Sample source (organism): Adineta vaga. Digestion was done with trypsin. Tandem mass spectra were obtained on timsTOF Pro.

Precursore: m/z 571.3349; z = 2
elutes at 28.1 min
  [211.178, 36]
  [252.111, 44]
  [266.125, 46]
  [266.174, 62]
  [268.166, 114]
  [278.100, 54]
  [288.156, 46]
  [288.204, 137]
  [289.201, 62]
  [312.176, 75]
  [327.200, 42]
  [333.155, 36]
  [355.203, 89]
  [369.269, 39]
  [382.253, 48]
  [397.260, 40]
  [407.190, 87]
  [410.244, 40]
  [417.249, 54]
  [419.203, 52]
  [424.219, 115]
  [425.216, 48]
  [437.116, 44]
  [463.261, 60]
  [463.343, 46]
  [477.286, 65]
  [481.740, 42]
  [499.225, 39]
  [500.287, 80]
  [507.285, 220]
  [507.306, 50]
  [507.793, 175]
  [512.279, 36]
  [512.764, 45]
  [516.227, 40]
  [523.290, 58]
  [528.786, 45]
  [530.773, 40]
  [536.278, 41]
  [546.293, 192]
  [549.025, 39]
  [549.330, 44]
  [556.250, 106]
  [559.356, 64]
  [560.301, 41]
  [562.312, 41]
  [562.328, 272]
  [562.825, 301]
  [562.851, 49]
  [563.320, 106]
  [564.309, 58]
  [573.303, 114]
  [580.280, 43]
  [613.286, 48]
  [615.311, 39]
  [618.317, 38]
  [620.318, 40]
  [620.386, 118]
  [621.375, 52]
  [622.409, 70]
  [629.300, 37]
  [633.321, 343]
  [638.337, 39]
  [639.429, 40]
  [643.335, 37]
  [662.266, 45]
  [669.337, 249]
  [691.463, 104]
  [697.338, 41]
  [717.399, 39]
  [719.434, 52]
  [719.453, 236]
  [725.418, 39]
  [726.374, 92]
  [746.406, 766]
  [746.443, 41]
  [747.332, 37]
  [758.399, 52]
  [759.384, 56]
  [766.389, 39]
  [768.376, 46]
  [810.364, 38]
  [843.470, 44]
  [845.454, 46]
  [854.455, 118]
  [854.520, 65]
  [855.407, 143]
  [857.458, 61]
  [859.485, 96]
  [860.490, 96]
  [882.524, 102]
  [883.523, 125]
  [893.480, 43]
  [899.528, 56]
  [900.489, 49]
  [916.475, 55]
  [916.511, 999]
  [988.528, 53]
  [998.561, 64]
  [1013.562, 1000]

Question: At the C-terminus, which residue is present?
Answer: Residue: arginine (R).

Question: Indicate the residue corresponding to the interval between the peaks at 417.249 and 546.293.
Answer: Spacing 129.044 -> glutamate (E), residue mass 129.043.

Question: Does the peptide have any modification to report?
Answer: None to report.

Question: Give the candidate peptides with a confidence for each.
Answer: KPGILSEELR, probability 0.99

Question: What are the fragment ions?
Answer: internal PGI at 268.166, y2 at 288.204, y3 at 417.249, y9²⁺ at 507.285, y4 at 546.293, parent-H2O²⁺ at 562.328, parent-NH3²⁺ at 562.825, y5-H2O at 615.311, y5 at 633.321, b7 at 725.418, y6 at 746.406, b8 at 854.455, y7 at 859.485, y7 M+1 at 860.490, y8 at 916.511, y9 at 1013.562